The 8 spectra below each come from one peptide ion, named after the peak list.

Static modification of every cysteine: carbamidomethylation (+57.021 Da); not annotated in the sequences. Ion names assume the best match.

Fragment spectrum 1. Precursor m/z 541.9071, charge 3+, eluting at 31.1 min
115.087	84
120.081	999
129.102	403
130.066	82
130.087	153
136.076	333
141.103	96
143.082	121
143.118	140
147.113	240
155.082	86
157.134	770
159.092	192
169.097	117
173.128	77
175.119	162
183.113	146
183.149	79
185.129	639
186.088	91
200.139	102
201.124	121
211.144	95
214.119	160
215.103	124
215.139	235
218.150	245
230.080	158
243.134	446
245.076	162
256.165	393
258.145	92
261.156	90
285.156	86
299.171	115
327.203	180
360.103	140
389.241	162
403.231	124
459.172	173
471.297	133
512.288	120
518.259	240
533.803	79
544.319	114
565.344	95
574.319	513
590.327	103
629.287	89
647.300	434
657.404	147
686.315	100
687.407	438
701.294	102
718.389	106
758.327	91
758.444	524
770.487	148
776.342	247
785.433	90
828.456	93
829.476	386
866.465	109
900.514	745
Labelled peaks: immonium F at 120.081, y1-H2O at 129.102, y1-NH3 at 130.087, y1 at 147.113, y2-H2O at 200.139, y2-NH3 at 201.124, a2 at 215.139, y2 at 218.150, b2 at 243.134, internal DED at 360.103, y4 at 403.231, internal VDED at 459.172, y5 at 518.259, y6-H2O at 629.287, y6 at 647.300, b6 at 701.294, y7-H2O at 758.327, y7 at 776.342
Top candidate: LEVDEDFEEDNAAK 99%
Theoretical neutral mass: 1622.6948 Da | Precursor neutral mass: 1622.699 Da

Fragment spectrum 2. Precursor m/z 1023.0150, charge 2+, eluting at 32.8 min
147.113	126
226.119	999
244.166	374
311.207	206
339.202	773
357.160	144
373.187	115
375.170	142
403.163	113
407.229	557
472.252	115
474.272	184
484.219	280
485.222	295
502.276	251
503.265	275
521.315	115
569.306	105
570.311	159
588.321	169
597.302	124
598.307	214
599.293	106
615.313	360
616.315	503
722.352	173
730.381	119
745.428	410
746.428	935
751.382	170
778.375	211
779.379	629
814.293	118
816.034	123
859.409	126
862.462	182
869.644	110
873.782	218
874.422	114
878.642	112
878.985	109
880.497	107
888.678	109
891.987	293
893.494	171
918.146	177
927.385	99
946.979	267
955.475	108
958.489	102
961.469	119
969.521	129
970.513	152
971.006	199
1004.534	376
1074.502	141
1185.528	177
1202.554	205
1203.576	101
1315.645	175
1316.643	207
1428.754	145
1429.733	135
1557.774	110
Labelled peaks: y1 at 147.113, b3-H2O at 357.160, b3 at 375.170, y6 at 722.352, b6 at 730.381, y7 at 859.409, y9 at 1074.502, y10-NH3 at 1185.528, y10 at 1202.554, y11 at 1315.645, y11 isotope at 1316.643, y13 at 1557.774
Top candidate: LTCLELIQNTHSQSCLK 99%
Theoretical neutral mass: 2044.0081 Da | Precursor neutral mass: 2044.015 Da

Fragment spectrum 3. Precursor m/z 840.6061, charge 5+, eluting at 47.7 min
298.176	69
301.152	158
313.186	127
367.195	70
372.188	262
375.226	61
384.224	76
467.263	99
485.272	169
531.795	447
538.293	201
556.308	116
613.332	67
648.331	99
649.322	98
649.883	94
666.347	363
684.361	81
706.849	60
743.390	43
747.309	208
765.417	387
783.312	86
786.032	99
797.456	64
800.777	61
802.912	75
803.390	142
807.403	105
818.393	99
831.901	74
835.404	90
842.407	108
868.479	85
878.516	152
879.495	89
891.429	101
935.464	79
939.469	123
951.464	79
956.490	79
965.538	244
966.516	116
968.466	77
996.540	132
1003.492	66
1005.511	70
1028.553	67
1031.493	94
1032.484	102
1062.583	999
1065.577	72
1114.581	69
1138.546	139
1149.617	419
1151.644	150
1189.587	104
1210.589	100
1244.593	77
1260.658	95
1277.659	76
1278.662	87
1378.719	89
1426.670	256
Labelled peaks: internal PSL at 298.176, b3 at 301.152, internal QAL at 313.186, b4 at 372.188, y3 at 375.226, internal AQAL at 384.224, b5-H2O at 467.263, b5 at 485.272, y9++ at 531.795, y4 at 538.293, b6 at 556.308, y5-H2O at 648.331, y5-NH3 at 649.322, y5 at 666.347, b7 at 684.361, y6 at 765.417, b8 at 797.456, b9 at 868.479, y8 at 965.538, b20-H2O++ at 968.466, y9 at 1062.583, y10 at 1149.617, y11-NH3 at 1260.658, y11 at 1277.659, y11 isotope at 1278.662, y12 at 1378.719
Top candidate: TAQALAQLAAQHSQSGSTTTSSWDM[+15.9949]GSTTQSPSLVQYDLK 90%
Theoretical neutral mass: 4197.9761 Da | Precursor neutral mass: 4197.994 Da

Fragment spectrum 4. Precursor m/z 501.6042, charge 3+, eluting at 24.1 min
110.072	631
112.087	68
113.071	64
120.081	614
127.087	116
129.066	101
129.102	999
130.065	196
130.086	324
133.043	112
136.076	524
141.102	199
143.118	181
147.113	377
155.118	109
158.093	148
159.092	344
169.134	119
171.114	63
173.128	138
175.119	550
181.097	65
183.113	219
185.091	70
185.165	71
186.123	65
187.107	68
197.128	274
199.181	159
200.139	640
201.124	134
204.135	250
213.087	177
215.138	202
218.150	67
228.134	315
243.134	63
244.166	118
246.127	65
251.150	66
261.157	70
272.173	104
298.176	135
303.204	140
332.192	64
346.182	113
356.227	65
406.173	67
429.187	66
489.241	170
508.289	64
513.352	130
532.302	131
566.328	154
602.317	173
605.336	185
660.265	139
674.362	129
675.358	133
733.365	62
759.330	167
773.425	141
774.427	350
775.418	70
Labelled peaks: y1-H2O at 129.102, y1-NH3 at 130.086, immonium Y at 136.076, y1 at 147.113, y2-H2O at 186.123, y2-NH3 at 187.107, y2 at 204.135, y3 at 303.204, b6-NH3++ at 332.192, b3 at 356.227, b5-NH3 at 566.328
Top candidate: KINLNPDNYQVGK 90%
Theoretical neutral mass: 1501.7889 Da | Precursor neutral mass: 1501.791 Da

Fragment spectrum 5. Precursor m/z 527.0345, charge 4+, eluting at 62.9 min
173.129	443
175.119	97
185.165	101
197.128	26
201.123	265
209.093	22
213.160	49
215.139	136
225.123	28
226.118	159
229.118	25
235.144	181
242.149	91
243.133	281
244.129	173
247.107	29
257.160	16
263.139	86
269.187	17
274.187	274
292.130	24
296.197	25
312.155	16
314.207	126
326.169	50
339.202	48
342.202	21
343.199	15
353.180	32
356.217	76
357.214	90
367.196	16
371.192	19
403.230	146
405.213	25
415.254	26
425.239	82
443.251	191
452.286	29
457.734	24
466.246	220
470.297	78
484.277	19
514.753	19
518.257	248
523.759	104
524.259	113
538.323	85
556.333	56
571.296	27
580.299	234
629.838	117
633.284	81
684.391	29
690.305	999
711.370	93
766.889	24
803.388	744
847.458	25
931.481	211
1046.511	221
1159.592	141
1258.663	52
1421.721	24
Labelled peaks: a2 at 173.129, y1 at 175.119, internal VL-CO at 185.165, b2 at 201.123, internal VL at 213.160, internal LE-CO at 215.139, internal LE-H2O at 225.123, internal LD at 229.118, internal YV-CO at 235.144, internal LQ at 242.149, internal LE at 243.133, internal DK at 244.129, y2-NH3 at 257.160, internal YV at 263.139, y2 at 274.187, internal QY at 292.130, b3-H2O at 296.197, b3 at 314.207, internal VLE at 342.202, internal ELQ-H2O at 353.180, internal LEL at 356.217, internal LDK at 357.214, internal ELQ at 371.192, y3 at 403.230, internal LQY at 405.213, a4 at 415.254, b4-H2O at 425.239, b4 at 443.251, y8-NH3++ at 457.734, y8++ at 466.246, internal LDKL at 470.297, internal LELQ at 484.277, y9-H2O++ at 514.753, y4 at 518.257, y9++ at 523.759, y9++ isotope at 524.259, b5-H2O at 538.323, b5 at 556.333, y10-H2O++ at 571.296, y10++ at 580.299, y11++ at 629.838, y5 at 633.284, b6 at 684.391, y6 at 690.305, y12++ at 711.370, y13-NH3++ at 766.889, y7 at 803.388, b7 at 847.458, y8 at 931.481, y9 at 1046.511, y10 at 1159.592, y11 at 1258.663, y12 at 1421.721
Top candidate: TVLELQYVLDKLGDDEVR 99%
Theoretical neutral mass: 2104.1052 Da | Precursor neutral mass: 2104.109 Da

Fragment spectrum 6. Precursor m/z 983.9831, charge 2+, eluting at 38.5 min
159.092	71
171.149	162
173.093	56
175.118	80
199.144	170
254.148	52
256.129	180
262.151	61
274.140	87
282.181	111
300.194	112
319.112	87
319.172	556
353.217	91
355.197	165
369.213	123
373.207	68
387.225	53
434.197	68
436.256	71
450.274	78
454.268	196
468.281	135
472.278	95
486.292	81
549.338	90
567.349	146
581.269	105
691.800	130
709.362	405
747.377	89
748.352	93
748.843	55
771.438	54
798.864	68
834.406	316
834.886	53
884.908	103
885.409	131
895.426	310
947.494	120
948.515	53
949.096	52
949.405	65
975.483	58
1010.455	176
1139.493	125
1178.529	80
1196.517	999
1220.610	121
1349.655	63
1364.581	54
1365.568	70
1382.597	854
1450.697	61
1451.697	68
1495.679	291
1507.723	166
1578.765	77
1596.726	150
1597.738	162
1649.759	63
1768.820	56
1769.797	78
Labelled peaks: immonium W at 159.092, a2 at 171.149, internal TA at 173.093, y1 at 175.118, b2 at 199.144, internal TAT-H2O at 256.129, y2 at 262.151, internal TAT at 274.140, b3-H2O at 282.181, b3 at 300.194, y3 at 319.172, b4-H2O at 353.217, internal VTAT at 373.207, internal TATL at 387.225, y4 at 434.197, b5-H2O at 454.268, b5 at 472.278, b6-H2O at 567.349, y5 at 581.269, y12++ at 691.800, y6 at 709.362, y13++ at 748.352, b7 at 771.438, y14++ at 798.864, y16++ at 884.908, y16++ isotope at 885.409, y8 at 895.426, y9 at 1010.455, y10 at 1139.493, y11 at 1196.517, y12-H2O at 1364.581, y12-NH3 at 1365.568, y12 at 1382.597, y13 at 1495.679, y14 at 1596.726, y14 isotope at 1597.738, y15-H2O at 1649.759, y16 at 1768.820
Top candidate: VVTATLWGEDADKFDGSR 99%
Theoretical neutral mass: 1965.9432 Da | Precursor neutral mass: 1965.952 Da

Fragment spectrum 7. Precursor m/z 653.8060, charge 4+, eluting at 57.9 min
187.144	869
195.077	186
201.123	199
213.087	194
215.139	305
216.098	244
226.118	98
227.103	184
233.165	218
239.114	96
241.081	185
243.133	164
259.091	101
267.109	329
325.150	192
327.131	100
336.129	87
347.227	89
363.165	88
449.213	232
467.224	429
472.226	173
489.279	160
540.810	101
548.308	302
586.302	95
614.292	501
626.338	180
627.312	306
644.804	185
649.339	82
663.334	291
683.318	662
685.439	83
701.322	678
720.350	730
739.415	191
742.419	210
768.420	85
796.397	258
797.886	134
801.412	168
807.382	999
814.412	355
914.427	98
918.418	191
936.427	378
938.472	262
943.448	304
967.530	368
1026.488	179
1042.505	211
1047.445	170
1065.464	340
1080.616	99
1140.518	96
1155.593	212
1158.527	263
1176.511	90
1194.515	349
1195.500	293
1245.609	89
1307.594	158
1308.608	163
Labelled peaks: internal SL at 201.123, internal LE-CO at 215.139, internal TN at 216.098, a2 at 239.114, internal EE-H2O at 241.081, internal LE at 243.133, internal EE at 259.091, b2 at 267.109, b3-H2O at 336.129, y3 at 347.227, internal TNF at 363.165, b4-H2O at 449.213, b4 at 467.224, b8++ at 472.226, y5 at 548.308, b5 at 614.292, b11-NH3++ at 644.804, y6 at 663.334, b6-H2O at 683.318, b6 at 701.322, y7 at 720.350, b7-H2O at 796.397, y8 at 807.382, b7 at 814.412, y9-H2O at 918.418, y9 at 936.427, b8 at 943.448, b9-H2O at 1026.488, y10-H2O at 1047.445, y10 at 1065.464, b10-H2O at 1140.518, b10 at 1158.527, y11-H2O at 1176.511, y11 at 1194.515, y12 at 1307.594, y12 isotope at 1308.608
Top candidate: HESLFSLETNFLEEESGDNSSLK 99%
Theoretical neutral mass: 2611.1926 Da | Precursor neutral mass: 2611.195 Da

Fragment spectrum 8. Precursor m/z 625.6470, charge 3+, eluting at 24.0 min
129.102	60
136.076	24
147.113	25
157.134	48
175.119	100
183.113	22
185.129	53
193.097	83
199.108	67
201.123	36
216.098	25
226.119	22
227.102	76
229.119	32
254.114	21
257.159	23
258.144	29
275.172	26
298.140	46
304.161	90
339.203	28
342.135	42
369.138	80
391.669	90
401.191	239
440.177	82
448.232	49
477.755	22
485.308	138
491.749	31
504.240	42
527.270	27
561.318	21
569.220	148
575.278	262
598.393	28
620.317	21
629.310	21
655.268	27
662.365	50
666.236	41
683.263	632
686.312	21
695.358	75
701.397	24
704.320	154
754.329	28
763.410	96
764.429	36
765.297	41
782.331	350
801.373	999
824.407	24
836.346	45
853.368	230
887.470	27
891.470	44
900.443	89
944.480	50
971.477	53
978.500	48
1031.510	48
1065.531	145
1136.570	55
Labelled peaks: y1-H2O at 129.102, y1 at 147.113, a2 at 201.123, b2 at 229.119, y2-H2O at 257.159, y2-NH3 at 258.144, y2 at 275.172, b3-H2O at 298.140, y4 at 485.308, y5 at 598.393, y7 at 887.470
Top candidate: LDSQEKDATCELPLQK 90%
Theoretical neutral mass: 1873.9091 Da | Precursor neutral mass: 1873.919 Da

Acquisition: organism=Homo sapiens. Conditions of this sample: strain: HEK293T; material: cells; treatment: paclitaxel (mitotic arrest); time: mitosis; medium: DMEM with 10% fetal bovine serum; extract: anti-FLAG immunoprecipitation, in-gel digest. Digestion: trypsin. Which instrument and fragmentation? Q Exactive HF and HCD.